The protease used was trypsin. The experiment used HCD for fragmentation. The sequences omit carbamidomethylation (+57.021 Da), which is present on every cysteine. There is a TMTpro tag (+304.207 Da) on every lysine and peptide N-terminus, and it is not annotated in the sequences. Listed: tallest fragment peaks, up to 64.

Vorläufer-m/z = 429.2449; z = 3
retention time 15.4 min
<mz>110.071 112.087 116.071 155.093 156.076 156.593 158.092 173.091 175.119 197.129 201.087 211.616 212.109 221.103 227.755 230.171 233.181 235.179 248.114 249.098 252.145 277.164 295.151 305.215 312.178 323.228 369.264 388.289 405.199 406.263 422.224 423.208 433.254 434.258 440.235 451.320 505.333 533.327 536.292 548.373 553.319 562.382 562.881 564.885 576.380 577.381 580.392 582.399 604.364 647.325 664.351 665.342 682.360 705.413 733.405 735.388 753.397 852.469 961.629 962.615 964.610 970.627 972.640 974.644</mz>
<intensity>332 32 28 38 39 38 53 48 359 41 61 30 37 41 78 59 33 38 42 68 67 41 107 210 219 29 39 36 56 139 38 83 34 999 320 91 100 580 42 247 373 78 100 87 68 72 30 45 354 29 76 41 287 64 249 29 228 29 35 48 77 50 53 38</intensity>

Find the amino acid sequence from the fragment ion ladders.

Precursor at m/z 429.2449 and 3+, hence neutral mass 1284.713 Da.

The y ions, taken from the C-terminus, build up from water plus a proton (19.018):
y1 175.119: +156.101 = R
y2 312.178: +137.059 = H
y3 440.235: +128.057 = Q
y4 553.319: +113.084 = L/I
y5 682.360: +129.041 = E
y6 753.397: +71.037 = A
y7 852.469: +99.072 = V
End of the y ladder to MH+: 433.25 = E with the terminal +304.21

b ions: N-terminus first, starting mass one proton (1.007):
b1 434.258: +433.251 = E with the terminal +304.21
b2 533.327: +99.069 = V
b3 604.364: +71.037 = A
b4 733.405: +129.041 = E

The matched peptide is EVAELQHR, calculated mass 1284.711 Da. The ladders do not distinguish L from I.

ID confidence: high
Identified fragments: immonium H (110.07); immonium R-NH3 (112.09); y2^2 (156.59); y1-NH3 (158.09); internal-AE-CO (173.09); y1 (175.12); internal-AE (201.09); y3-NH3^2 (212.11); y4^2 (277.16); y2-NH3 (295.15); intact tag (305.22); y2 (312.18); a1 (406.26); y3-H2O (422.22); y3-NH3 (423.21); b1 (434.26); y3 (440.24); a2 (505.33); b2 (533.33); y4-NH3 (536.29); y4 (553.32); b3 (604.36); y5-H2O (664.35); y5-NH3 (665.34); y5 (682.36); a4 (705.41); b4 (733.41); y6-H2O (735.39); y6 (753.40); y7 (852.47)